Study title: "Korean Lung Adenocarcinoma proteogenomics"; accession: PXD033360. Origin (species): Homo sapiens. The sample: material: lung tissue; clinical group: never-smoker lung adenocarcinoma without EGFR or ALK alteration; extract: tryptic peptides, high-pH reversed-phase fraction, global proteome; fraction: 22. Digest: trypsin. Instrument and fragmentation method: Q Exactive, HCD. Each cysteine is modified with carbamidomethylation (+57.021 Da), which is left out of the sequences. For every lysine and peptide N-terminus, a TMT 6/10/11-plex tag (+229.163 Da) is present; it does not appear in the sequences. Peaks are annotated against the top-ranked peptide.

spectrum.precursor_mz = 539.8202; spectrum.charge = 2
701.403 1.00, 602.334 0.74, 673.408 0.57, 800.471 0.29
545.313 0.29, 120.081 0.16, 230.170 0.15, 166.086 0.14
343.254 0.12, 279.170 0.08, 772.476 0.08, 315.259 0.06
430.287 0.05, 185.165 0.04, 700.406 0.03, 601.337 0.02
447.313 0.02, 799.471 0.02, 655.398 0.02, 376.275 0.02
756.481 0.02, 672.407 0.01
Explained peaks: {"imm. F": 120.081, "y1": 166.086, "intact tag": 230.170, "y2": 279.170, "a1": 315.259, "b1": 343.254, "b2": 430.287, "b3": 545.313, "b4": 602.334, "a5": 673.408, "b5": 701.403, "a6": 772.476, "b6": 800.471}
Top candidate: ISDGVVLF
Confidence in the match: 99%
PTMs: only the fixed ones; Elemental formula: C48[13C]4H84N9[15N]O14; Mass error: -1.3 ppm; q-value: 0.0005; Source protein: 116 kDa U5 small nuclear ribonucleoprotein component (EFTUD2, Q15029); Neutral mass: 1077.626 Da; Specificity: one end was not made by the enzyme